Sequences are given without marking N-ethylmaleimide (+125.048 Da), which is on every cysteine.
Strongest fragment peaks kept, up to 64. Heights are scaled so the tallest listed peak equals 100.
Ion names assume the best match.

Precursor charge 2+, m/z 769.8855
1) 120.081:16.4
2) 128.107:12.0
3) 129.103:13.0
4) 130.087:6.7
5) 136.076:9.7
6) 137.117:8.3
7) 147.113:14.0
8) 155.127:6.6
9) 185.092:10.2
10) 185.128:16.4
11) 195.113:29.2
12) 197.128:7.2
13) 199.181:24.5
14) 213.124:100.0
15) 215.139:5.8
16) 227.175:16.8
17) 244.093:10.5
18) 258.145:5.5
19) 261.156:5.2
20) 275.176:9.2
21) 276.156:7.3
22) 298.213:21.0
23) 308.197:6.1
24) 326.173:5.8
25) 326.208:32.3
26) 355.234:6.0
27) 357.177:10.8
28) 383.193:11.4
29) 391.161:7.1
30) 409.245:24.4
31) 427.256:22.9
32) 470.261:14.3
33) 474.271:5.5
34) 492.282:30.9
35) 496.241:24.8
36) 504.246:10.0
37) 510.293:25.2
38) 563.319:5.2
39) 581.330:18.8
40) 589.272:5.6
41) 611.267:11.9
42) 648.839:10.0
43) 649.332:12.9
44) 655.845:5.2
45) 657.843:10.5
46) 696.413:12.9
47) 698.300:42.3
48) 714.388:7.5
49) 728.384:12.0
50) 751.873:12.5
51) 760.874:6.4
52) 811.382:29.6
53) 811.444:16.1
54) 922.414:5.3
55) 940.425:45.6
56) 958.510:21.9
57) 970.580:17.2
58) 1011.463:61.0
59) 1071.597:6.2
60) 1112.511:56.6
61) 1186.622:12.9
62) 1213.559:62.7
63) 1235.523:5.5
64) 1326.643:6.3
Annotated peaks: {"213.124": "b2", "1213.559": "y11", "1011.463": "y9", "1112.511": "y10", "940.425": "y8", "698.300": "y6", "326.208": "b3", "811.382": "y7", "195.113": "b2-H2O", "510.293": "b5-H2O", "496.241": "y4", "409.245": "b4-H2O", "427.256": "b4", "298.213": "a3", "581.330": "b6-H2O", "185.128": "a2", "147.113": "y1", "129.103": "y1-H2O", "128.107": "a1", "728.384": "b7", "611.267": "y5", "136.076": "Y immonium", "276.156": "y2", "197.128": "internal IT-H2O", "130.087": "y1-NH3", "760.874": "p-H2O++", "1326.643": "y12", "308.197": "b3-H2O", "215.139": "internal IT", "258.145": "y2-H2O", "922.414": "y8-H2O"}
Best match: [+42.0106]-LGITTAEISDGYEK
Confidence: 0.85
Lower-ranked matches: none of these (prob. 0.15)
Modified residues: acetylation on the N-terminus
Formula: C67H107N15O26
Calculated mass: 1537.7512 Da
Matched intensity: 67%
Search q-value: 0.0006
Taxon: Drosophila melanogaster
Neutral mass: 1537.756 Da
Residues the ladder does not order: L1-G2, G11-Y12

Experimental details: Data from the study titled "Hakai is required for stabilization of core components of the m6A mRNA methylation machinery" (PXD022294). Sampled organism(s): Drosophila melanogaster. Recorded for this sample: strain: S2R+; material: cells; silac mix: Hakai knockdown (heavy) vs lacZ control knockdown (light), forward. Digestion enzyme: trypsin. Instrument used: Q Exactive Plus. Fragmentation used: HCD.